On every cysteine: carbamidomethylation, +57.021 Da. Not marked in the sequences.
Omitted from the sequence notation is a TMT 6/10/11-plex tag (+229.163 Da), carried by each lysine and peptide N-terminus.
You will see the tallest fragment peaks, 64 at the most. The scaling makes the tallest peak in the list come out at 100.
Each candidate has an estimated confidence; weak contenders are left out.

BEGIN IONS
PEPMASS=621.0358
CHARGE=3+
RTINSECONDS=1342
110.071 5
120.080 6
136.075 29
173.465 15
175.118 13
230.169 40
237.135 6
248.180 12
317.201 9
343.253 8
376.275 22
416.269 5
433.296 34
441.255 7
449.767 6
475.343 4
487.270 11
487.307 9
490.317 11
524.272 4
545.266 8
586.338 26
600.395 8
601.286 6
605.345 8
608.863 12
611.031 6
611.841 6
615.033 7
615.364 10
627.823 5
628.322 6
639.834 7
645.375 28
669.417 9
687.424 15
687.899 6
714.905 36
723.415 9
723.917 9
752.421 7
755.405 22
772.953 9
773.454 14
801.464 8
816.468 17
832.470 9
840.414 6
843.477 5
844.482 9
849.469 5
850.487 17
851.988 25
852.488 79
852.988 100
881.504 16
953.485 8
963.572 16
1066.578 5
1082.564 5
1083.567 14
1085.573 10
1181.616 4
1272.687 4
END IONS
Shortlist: {"SVALSYLPRPDGK": 0.99}
Mods: only the fixed ones
Monoisotopic mass: 1860.0875 Da
Precursor error: -1.0 ppm
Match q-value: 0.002
Protein: Carboxylic ester hydrolase (CTHT_0020750, G0S3E7)
Protein's organism: Chaetomium thermophilum
Specificity: one end was not made by the enzyme
Order not fixed by the main ion series: P8-R9, P10-D11
Fragment ions:
y1+: 376.275
y2+: 433.296
y4+: 645.375
y6++: 449.767
y10++: 687.899
y11++: 723.415
y12++: 772.953
b1+: 317.201
b2+: 416.269
b3+: 487.307
b4+: 600.395
b5+: 687.424
b6+: 850.487
b7+: 963.572
b9++: 608.863
b11++: 714.905
y6-NH3+: 881.504
y6-NH3++: 441.255
b5-H2O+: 669.417
b6-H2O+: 832.470
precursor-H2O+++: 615.033
precursor-NH3+++: 615.364
imm. Y: 136.075
cleaved tag: 230.169
y11++ M+1: 723.917
y12++ M+1: 773.454

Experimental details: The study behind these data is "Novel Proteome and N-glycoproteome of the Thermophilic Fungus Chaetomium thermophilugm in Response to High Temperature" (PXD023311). The sample was taken from Thermochaetoides thermophila. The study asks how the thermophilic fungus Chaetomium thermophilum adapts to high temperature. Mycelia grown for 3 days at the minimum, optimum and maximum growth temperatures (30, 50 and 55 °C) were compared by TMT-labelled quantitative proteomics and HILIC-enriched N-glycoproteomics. Conditions of this sample: strain: CGMCC 3.17990; material: mycelium; medium: CCM medium; time: 3 days growth; temperature: 30, 50 and 55 °C mixed in one TMT set; fraction: 9. The enzyme used for digestion was trypsin. Run on Q Exactive Plus, fragmented with HCD.